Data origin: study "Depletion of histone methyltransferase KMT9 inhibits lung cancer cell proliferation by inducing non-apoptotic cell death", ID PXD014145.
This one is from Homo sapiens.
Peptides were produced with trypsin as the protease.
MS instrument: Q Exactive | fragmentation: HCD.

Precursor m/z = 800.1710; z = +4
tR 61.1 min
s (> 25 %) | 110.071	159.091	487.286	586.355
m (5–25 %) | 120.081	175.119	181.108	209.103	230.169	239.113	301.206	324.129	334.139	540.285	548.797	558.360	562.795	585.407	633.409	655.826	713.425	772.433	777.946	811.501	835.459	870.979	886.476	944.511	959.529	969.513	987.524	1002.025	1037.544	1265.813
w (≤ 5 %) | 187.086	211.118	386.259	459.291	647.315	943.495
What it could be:
- (+229.16)-AWVWNTHADFADEC(+57.02)PK(+229.16)PELLAIR, 99%
Modified residues: a TMT 6/10/11-plex tag on the N-terminus, carbamidomethylation on C14 and a TMT 6/10/11-plex tag on K16
Monoisotopic mass: 3196.6534 Da
Precursor error: +0.5 ppm
Species: Homo sapiens
Order taken from the database: P15-K16, P17-E18, L19-I22
Peak assignments:
175.119,y1 +R
585.407,y5
811.501,y7 +PE
1265.813,y9 +PK(+229.16)
633.409,y9++
713.425,y10++ +C(+57.02)
777.946,y11++ +E
835.459,y12++ +D
870.979,y13++ +A
944.511,y14++ +F
1002.025,y15++ +D
1037.544,y16++ +A
301.206,b1 +(+229.16)-A
487.286,b2 +W
586.355,b3 +V
772.433,b4 +W
886.476,b5 +N
987.524,b6 +T
562.795,b7++ +H
655.826,b9++ +AD
969.513,b6-H2O
647.315,b9-NH3++
459.291,a2
558.360,a3
959.529,a6
181.108,HA-CO internal
209.103,HA internal
211.118,TH-CO internal
239.113,TH internal
324.129,HAD internal
334.139,ADF internal
110.071,imm H
120.081,imm F
159.091,imm W
230.169,cleaved tag